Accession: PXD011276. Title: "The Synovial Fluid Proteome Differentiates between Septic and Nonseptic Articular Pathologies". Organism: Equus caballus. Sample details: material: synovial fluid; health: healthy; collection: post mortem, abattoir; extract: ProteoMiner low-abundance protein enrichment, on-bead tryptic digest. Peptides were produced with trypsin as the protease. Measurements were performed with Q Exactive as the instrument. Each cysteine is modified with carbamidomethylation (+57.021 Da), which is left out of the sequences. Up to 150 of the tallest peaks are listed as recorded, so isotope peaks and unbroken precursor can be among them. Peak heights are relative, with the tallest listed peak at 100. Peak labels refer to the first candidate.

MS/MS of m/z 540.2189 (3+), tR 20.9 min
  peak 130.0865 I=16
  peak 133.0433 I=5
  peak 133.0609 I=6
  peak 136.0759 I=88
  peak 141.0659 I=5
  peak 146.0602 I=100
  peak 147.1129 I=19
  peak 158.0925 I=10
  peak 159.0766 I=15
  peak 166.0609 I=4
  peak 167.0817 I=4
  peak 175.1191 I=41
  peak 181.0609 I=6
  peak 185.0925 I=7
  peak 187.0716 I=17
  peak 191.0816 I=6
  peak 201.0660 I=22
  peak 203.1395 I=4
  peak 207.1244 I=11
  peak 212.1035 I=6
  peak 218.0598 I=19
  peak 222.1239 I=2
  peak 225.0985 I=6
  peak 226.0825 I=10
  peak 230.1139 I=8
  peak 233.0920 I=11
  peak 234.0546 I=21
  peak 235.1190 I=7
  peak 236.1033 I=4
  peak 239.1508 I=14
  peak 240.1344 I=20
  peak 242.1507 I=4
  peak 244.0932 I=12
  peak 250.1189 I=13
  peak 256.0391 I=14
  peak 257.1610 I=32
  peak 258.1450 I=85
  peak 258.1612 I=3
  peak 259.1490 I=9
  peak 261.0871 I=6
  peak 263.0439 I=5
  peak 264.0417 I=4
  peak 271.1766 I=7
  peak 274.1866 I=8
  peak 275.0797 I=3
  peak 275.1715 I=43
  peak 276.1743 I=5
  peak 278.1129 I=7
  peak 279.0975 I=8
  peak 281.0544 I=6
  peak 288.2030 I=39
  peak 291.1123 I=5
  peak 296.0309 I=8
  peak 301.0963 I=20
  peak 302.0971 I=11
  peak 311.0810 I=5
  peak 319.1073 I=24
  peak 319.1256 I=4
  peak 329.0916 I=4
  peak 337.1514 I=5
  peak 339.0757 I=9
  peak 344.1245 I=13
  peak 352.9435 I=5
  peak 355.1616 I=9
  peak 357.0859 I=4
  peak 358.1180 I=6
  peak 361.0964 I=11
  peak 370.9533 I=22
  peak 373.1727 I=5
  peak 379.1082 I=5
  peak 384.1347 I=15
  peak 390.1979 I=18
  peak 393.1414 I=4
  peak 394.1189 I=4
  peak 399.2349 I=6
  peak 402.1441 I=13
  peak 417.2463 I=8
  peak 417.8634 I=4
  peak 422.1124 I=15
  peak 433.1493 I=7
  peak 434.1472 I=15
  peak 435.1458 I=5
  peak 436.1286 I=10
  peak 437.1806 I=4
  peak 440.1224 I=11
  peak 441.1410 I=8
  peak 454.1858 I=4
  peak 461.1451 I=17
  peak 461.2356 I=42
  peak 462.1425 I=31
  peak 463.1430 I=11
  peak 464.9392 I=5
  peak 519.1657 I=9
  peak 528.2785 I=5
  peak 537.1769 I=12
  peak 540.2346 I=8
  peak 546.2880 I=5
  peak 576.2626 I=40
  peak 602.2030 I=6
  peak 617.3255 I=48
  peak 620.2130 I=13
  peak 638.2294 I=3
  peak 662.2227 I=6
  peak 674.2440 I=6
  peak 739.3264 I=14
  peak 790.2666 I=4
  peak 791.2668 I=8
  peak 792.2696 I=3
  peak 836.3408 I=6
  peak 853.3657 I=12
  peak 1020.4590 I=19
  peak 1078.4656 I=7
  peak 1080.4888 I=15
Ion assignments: 147.1129 -> y1 +K, 275.1715 -> y2 +Q, 390.1979 -> y3 +D, 461.2356 -> y4 +A, 576.2626 -> y5 +D, 739.3264 -> y6 +Y, 853.3657 -> y7 +N, 379.1082 -> b2 +W(diox)C, 436.1286 -> b3 +G, 537.1769 -> b4 +T, 638.2294 -> b5 +T, 130.0865 -> y1-NH3, 257.1610 -> y2-H2O, 258.1450 -> y2-NH3, 373.1727 -> y3-NH3, 836.3408 -> y7-NH3, 361.0964 -> b2-H2O, 519.1657 -> b4-H2O, 620.2130 -> b5-H2O, 191.0816 -> a1, 301.0963 -> CGT-H2O internal, 302.0971 -> DAD internal, 319.1073 -> CGT internal, 393.1414 -> NYD internal, 133.0433 -> imm(C(cam)), 136.0759 -> imm(Y), 259.1490 -> y2-NH3 M+1, 276.1743 -> y2 M+1
Matches:
#1 W(diox)CGTTQNYDADQK (0.90)
PTMs: dioxidation on W1
Molecular formula: C66H95N19O27S
Theoretical neutral mass: 1617.6365 Da
Intensity explained: 37%
Protein match: Fibronectin (FN1, Q28377)
Order not shown by the fragments: W1-C2